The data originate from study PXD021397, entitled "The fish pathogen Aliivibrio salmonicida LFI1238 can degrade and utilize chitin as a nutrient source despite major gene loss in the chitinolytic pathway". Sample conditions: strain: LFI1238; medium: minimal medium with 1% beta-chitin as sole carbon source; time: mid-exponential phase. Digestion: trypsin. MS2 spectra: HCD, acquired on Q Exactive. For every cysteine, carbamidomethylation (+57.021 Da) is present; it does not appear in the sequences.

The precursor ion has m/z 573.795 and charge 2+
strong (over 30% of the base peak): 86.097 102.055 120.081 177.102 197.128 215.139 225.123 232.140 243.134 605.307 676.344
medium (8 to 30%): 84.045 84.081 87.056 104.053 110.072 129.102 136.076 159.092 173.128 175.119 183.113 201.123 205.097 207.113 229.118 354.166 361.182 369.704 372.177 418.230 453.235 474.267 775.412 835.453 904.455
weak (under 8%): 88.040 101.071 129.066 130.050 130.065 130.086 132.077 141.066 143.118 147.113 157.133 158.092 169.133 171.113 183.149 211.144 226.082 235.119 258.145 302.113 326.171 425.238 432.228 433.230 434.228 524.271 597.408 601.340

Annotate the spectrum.
y1 +R: 175.119
y2 +G: 232.140
y3 +E: 361.182
y4 +L: 474.267
y5 +M: 605.307
y6 +A: 676.344
y7 +V: 775.412
y8 +E: 904.455
b2 +EL: 243.134
b3 +E: 372.177
y1-NH3: 158.092
b2-H2O: 225.123
b3-H2O: 354.166
b4-H2O: 453.235
b5-H2O: 524.271
a1: 102.055
a2: 215.139
int(VA-CO): 143.118
int(VA): 171.113
int(EV-CO): 201.123
int(EV): 229.118
Imm-E-H2O: 84.045
Imm-L/I: 86.097
Imm-M: 104.053

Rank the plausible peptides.
ELEVAMLEGR, 0.99

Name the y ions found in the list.
y1, y2, y3, y4, y5, y6, y7 and y8.

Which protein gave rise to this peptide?
Porphobilinogen deaminase (hemC, B6EPK1), residues 66 to 75.

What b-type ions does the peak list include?
b2 and b3.

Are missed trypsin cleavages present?
None present.